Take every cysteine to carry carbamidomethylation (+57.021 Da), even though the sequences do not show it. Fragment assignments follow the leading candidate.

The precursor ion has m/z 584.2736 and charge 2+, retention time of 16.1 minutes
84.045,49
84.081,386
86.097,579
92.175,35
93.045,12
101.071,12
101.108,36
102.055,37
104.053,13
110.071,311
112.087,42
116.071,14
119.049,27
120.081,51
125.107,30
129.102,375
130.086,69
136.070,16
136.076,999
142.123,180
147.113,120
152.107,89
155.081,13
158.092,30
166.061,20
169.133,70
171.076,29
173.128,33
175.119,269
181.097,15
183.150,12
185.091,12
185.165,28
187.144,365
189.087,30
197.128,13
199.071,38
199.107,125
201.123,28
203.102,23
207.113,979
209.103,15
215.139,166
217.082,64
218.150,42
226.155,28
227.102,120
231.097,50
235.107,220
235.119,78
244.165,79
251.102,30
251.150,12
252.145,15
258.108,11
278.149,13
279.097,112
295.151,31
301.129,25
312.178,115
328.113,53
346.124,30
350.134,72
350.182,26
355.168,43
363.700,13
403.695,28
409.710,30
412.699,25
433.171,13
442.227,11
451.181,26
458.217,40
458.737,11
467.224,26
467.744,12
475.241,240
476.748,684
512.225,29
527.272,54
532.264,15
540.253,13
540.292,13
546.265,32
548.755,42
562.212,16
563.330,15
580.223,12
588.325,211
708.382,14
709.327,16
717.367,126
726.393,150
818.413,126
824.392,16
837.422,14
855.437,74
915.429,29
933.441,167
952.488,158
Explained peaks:
175.119 → y1
312.178 → y2
475.241 → y3
588.325 → y4
717.367 → y5
818.413 → y6
409.710 → y6++
933.441 → y7
467.224 → y7++
548.755 → y8++
235.107 → b2
350.134 → b3
451.181 → b4
580.223 → b5
158.092 → y1-NH3
295.151 → y2-NH3
458.217 → y3-NH3
350.182 → y5-H2O++
915.429 → y7-H2O
433.171 → b4-H2O
562.212 → b5-H2O
207.113 → a2
189.087 → internal DT-CO
199.071 → internal DT-H2O
203.102 → internal TE-CO
217.082 → internal DT
231.097 → internal TE
251.102 → internal YD-CO
279.097 → internal YD
301.129 → internal YH
328.113 → internal DTE-H2O
346.124 → internal DTE
84.045 → Imm-E-H2O
86.097 → Imm-L/I
102.055 → Imm-E
110.071 → Imm-H
112.087 → Imm-R-NH3
136.076 → Imm-Y
Candidates:
1. AYDTEIYHR: confident, 99%
Modifications: none
Elemental formula: C52H74N14O17
Theoretical neutral mass: 1166.5356 Da
Error: -2.6 ppm
Matched intensity: 56%
Bond coverage: 8 of 8
Order not shown by the fragments: none

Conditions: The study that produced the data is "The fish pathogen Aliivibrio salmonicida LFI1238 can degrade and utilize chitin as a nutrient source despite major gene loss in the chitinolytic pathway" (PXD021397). Sample from Aliivibrio salmonicida LFI1238. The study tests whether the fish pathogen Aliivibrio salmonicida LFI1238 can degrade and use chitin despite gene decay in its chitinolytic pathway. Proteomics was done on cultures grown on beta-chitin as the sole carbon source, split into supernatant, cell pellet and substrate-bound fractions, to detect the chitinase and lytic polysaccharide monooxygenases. Conditions of this sample: strain: LFI1238; medium: minimal medium with 1% beta-chitin as sole carbon source; time: mid-exponential phase. The digestion used trypsin. Setup: Q Exactive, HCD.